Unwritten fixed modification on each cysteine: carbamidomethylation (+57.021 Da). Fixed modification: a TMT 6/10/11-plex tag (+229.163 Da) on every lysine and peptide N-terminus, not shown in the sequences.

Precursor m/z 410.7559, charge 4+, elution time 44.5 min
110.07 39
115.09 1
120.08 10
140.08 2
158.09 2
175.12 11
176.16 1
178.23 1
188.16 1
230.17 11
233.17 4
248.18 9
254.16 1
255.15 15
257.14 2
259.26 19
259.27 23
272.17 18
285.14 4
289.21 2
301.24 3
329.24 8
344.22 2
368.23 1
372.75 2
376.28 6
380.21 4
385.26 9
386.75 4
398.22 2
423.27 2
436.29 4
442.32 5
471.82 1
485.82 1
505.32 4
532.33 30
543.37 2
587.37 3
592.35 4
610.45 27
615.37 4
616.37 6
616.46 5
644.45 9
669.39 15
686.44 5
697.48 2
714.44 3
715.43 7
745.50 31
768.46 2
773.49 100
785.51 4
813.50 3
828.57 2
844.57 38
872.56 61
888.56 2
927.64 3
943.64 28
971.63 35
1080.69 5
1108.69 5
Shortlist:
* GKEVVHFIPR [99%]
Modified residues: only the fixed ones
Calculated mass: 1638.9975 Da
Backbone bonds with an ion: 8 of 9
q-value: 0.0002
Taxon: Bacillus subtilis
Stretches of unproven order: G1-K2
Annotated peaks:
175.12: y1 +R
272.17: y2 +P
385.26: y3 +I
532.33: y4 +F
669.39: y5 +H
768.46: y6 +V
644.45: b2 +GK
773.49: b3 +E
872.56: b4 +V
971.63: b5 +V
1108.69: b6 +H
158.09: y1-NH3
254.16: y2-H2O
255.15: y2-NH3
368.23: y3-NH3
616.46: a2
745.50: a3
844.57: a4
943.64: a5
1080.69: a6
257.14: int HF-CO
285.14: int HF
398.22: int HFI
110.07: immonium H
120.08: immonium F
230.17: whole tag

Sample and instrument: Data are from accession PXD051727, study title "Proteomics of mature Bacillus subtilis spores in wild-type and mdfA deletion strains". The sample under study is from Bacillus subtilis PY79. Experimental condition: strain: PY79; material: mature spores; extract: high pH reversed-phase peptide fraction; fraction: 7. Digested with trypsin. Recorded on Orbitrap Fusion.